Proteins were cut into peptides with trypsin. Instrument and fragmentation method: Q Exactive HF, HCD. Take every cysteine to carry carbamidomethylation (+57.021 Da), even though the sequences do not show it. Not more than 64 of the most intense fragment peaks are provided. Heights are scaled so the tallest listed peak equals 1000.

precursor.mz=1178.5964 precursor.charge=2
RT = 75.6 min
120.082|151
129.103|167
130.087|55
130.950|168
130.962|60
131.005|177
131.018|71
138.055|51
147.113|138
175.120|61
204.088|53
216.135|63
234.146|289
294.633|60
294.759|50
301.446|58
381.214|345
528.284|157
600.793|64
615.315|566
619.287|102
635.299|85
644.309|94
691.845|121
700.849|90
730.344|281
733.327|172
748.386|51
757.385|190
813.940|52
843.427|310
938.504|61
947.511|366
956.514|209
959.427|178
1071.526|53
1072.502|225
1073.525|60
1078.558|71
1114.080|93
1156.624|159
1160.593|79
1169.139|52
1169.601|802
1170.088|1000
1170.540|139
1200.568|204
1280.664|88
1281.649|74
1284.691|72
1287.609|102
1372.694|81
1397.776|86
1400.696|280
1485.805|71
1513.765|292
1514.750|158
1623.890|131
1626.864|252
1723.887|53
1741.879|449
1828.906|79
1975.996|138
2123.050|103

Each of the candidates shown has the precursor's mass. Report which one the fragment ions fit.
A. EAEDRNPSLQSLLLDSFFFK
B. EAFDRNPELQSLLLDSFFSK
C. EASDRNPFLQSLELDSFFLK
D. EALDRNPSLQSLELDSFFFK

Option B. Compare the matched b and y ions: 4 for A, 33 for B, 3 for C and 3 for D.

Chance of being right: 0.99
Annotated peaks: 120.08: immonium F, 129.10: y1-18, 130.09: y1-17, 147.11: y1, 216.14: y2-18, 234.15: y2, 381.21: y3, 528.28: y4, 600.79: b10^2, 615.32: y5, 619.29: b5, 635.30: b11-18^2, 644.31: b11^2, 691.85: b12-18^2, 700.85: b12^2, 730.34: y6, 733.33: b6, 748.39: b13-18^2, 757.39: b13^2, 813.94: b14^2, 843.43: y7, 938.50: y8-18, 947.51: y16^2, 956.51: y8, 959.43: b8, 1072.50: b9, 1078.56: y18^2, 1114.08: y19^2, 1156.62: y10, 1169.60: precursor-18^2, 1170.09: precursor-17^2, 1200.57: b10, 1284.69: y11, 1287.61: b11, 1372.69: a12, 1397.78: y12, 1400.70: b12, 1513.77: b13, 1623.89: y14, 1626.86: b14, 1723.89: b15-18, 1741.88: b15, 1828.91: b16, 1976.00: b17, 2123.05: b18